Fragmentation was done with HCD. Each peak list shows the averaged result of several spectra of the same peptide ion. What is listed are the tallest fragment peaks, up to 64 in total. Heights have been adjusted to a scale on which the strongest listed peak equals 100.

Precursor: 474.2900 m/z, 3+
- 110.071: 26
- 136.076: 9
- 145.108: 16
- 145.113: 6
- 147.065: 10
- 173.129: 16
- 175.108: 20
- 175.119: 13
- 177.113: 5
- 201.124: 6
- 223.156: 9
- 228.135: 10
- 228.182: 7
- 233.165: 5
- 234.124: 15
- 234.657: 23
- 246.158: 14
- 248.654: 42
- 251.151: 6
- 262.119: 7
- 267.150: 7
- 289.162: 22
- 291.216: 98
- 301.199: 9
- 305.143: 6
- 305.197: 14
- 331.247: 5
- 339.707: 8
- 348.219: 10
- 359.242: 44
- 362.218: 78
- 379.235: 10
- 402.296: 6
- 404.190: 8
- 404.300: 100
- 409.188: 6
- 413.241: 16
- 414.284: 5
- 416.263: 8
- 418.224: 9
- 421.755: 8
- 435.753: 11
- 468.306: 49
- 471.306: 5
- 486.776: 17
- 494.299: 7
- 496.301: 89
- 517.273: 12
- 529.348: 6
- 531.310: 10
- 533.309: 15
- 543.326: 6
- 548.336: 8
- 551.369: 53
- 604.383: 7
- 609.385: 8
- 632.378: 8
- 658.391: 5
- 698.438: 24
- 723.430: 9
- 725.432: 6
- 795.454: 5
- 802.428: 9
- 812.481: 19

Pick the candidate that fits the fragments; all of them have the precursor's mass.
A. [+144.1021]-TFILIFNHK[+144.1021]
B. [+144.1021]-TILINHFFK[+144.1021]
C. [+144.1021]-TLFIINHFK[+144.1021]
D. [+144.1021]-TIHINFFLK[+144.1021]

Choice D, [+144.1021]-TIHINFFLK[+144.1021]. For the b and y ions, the match counts are 2 for A, 3 for B, 3 for C and 14 for D.

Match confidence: confident
Peak annotations:
110.071: Imm-H
145.108: whole tag
223.156: int IH-CO
228.135: int IN
234.124: int NF-CO
246.158: b(1)
248.654: b(3)^2
251.151: int IH
262.119: int NF
291.216: y(1)
305.197: b(4)^2
331.247: a(2)
359.242: b(2)
362.218: b(5)^2
404.300: y(2)
409.188: int NFF
435.753: b(6)^2
468.306: a(3)
496.301: b(3)
551.369: y(3)
609.385: b(4)
698.438: y(4)
723.430: b(5)
795.454: y(5)-NH3
812.481: y(5)